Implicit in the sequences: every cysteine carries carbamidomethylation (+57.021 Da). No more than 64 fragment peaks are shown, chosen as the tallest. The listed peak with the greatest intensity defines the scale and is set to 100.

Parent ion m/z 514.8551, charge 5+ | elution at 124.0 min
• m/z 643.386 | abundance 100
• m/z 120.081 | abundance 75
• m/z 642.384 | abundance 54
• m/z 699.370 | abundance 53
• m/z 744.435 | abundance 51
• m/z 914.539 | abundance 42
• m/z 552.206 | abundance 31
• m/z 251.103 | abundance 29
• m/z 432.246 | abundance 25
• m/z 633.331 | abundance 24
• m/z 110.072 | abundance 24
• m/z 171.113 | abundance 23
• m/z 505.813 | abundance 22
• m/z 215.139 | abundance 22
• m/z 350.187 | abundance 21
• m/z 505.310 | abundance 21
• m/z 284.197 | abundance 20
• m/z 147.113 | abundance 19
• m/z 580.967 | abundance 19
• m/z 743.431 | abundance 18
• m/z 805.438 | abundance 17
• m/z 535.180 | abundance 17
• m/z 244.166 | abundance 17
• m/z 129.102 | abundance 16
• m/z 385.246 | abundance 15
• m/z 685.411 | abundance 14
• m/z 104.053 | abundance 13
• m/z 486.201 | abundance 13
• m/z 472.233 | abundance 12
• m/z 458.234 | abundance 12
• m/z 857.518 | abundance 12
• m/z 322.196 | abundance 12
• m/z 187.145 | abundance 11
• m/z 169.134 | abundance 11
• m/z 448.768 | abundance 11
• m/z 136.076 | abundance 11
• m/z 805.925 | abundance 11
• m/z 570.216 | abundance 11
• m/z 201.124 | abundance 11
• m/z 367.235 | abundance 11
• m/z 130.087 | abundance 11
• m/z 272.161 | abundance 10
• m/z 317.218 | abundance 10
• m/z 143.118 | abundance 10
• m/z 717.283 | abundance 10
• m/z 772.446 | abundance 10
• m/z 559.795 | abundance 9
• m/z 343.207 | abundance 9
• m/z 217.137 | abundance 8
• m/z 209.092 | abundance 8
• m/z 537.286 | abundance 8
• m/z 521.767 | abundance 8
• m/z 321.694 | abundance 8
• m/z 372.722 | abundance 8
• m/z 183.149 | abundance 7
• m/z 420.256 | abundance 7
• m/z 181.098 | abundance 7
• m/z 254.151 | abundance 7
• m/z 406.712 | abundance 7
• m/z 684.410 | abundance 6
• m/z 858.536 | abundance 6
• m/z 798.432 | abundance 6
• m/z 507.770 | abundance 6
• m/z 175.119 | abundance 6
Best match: EPNNDFLMSSHIHLHVPEGATPK 90%
Mods: none
Error: +0.3 ppm
Backbone bonds with an ion: 8 of 22
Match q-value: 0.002
Source protein: Lon protease homolog, mitochondrial (LONP1, A0A1D5NYJ2)
Residues: 806-828
Species: Gallus gallus
Order not shown by the fragments: E1-D5, S9-H15, P17-T21
Marked peaks: y1 at 147.113, y2 at 244.166, y7 at 699.370, y7^2 at 350.187, y8 at 798.432, y15^3 at 537.286, y16^3 at 580.967, b5 at 570.216, b6 at 717.283, y1-H2O at 129.102, y1-NH3 at 130.087, b2-H2O at 209.092, b5-H2O at 552.206, imm M at 104.053, imm H at 110.072, imm F at 120.081

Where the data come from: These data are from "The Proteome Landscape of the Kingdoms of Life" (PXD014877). Experimental condition: organism: Gallus gallus; fraction: high-pH fraction 7. The protein sample was treated with trypsin for digestion. Precursors were fragmented using HCD; instrument: Q Exactive.